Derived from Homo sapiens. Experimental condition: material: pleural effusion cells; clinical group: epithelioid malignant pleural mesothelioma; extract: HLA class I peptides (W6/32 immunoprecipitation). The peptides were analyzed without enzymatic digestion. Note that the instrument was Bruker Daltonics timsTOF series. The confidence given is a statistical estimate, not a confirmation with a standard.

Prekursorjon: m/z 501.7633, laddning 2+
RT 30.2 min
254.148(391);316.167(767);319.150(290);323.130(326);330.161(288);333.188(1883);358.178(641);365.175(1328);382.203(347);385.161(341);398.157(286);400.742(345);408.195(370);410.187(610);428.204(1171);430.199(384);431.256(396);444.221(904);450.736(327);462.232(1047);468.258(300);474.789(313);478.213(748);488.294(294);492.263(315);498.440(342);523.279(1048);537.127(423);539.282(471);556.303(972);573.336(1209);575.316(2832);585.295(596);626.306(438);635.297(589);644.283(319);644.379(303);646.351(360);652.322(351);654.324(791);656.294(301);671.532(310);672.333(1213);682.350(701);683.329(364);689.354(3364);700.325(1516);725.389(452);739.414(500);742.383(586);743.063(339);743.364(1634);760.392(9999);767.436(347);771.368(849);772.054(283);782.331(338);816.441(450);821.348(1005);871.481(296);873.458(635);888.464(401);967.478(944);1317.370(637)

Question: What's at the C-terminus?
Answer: It is tryptophan (W).

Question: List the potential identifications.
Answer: ELANLEKW (prob. 99%)

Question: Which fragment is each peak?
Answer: {"y(6)": 760.392, "y(5)": 689.354, "y(4)": 575.316, "y(2)": 333.188, "y(6)-NH3": 743.364, "y(5)-NH3": 672.333, "b(4)": 428.204, "b(5)-H2O": 523.279, "y(3)": 462.232, "y(3)-H2O": 444.221, "y(2)-NH3": 316.167, "y(7)": 873.458, "b(4)-H2O": 410.187, "y(6)-H2O": 742.383, "b(6)-H2O": 652.322}

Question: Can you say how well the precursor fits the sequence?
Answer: The deviation from the calculated m/z of 501.7664 is -6.1 ppm.

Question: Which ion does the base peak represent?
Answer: The annotation at m/z 760.392 is y(6), which stands for the last 6 residues (ANLEKW), charge 1+.

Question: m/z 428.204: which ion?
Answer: At m/z 428.204: b(4), corresponding to the first 4 residues (ELAN), charge 1+.

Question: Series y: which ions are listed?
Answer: y2, y3, y4, y5, y6 and y7.